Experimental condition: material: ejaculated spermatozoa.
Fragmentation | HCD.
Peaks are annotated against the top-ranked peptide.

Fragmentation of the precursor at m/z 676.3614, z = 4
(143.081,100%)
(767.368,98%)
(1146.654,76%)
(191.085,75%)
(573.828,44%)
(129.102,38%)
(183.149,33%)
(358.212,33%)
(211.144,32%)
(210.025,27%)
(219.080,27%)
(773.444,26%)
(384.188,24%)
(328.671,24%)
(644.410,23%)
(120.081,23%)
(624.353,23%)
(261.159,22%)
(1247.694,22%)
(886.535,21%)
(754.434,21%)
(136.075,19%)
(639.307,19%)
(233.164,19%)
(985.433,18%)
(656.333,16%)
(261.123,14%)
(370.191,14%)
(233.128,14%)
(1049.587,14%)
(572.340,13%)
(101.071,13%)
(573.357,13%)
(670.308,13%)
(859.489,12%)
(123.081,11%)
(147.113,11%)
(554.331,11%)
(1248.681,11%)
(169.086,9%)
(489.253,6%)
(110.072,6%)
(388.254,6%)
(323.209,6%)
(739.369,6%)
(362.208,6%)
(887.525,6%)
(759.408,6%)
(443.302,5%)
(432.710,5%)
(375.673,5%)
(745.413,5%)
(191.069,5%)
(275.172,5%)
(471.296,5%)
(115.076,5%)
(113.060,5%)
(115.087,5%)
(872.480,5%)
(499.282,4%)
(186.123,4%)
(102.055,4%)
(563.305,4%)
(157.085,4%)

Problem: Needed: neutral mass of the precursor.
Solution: The expression (m/z − 1.00728) × 4 evaluates to 2701.416 Da.

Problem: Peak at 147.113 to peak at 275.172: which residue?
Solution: The gap is 128.059, which matches glutamine (Q), residue mass 128.059.

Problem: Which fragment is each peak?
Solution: y1 (147.113), y2 (275.172), y3 (388.254), y6 (644.410), y7 (773.444), y8 (886.535), y9 (1049.587), y10 (1146.654), y10 2+ (573.828), y11 (1247.694), y11 2+ (624.353), y13 2+ (754.434), y15 2+ (859.489), y24 3+ (872.480), b2 (219.080), b10 (985.433), y1-H2O (129.102), y13-H2O 2+ (745.413), a2 (191.085), internal PPK (323.209), internal PLF (358.212), internal FLT (362.208), internal PLFL (471.296), internal PLFLT (572.340), imm Q (101.071), imm E (102.055), imm F (120.081), imm Y (136.075)

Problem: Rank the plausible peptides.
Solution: SMPPKGDSGQPLFLTPYIEAGKIQK
Match probability: 0.99

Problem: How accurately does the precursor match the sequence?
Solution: Calculation gives m/z 676.3610, hence an error of +0.6 ppm.